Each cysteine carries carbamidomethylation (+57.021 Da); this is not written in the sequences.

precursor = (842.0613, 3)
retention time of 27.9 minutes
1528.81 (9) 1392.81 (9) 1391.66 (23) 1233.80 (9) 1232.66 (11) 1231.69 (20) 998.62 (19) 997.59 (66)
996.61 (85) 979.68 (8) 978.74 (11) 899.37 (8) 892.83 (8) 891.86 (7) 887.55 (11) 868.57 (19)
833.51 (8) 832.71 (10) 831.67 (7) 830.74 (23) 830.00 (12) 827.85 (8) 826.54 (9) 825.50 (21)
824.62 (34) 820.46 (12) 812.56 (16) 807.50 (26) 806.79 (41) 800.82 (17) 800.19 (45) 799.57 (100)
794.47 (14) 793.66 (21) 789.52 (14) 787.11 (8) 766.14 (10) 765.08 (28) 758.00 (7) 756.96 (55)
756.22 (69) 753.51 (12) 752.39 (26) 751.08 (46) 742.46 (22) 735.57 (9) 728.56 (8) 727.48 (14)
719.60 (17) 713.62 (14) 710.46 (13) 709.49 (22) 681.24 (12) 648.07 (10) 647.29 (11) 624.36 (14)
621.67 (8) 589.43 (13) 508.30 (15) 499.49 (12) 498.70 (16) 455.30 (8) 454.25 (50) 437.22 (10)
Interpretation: EEVRVEICSECHPFYTGRQK [high, 90%]
Mods: only the fixed ones
Elemental formula: C107H166N32O35S2
Calculated monoisotopic mass: 2523.1635 Da
Bond coverage: 8 of 19
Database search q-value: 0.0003
Taxon: Bacillus subtilis
Order taken from the database: E1-E6, I7-C8, S9-E10, P13-F14, T16-R18, Q19-K20
Interpreted peaks:
996.61	y8
756.22	y18 3+ or b12-H2O 2+
997.59	y8 iso1
751.08	b18 3+
765.08	b12 2+
752.39	y6
1391.66	b11
742.46	b6
1231.69	b10
508.30	b8 2+
589.43	y5
753.51	y6 iso1
647.29	y10 2+
1232.66	b10 iso1
1392.81	b11 iso1
1528.81	b12
891.86	y14 2+

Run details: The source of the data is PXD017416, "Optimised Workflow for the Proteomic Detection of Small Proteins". The sample was taken from Bacillus subtilis subsp. subtilis str. 168. Sample conditions: strain: 168 trp+; material: cells (intracellular proteins); extract: Lys-C digest; method: LTQ Orbitrap Elite, CID. Tandem mass spectra were obtained by CID. MS2 resolution: low (0.5 m/z tolerance).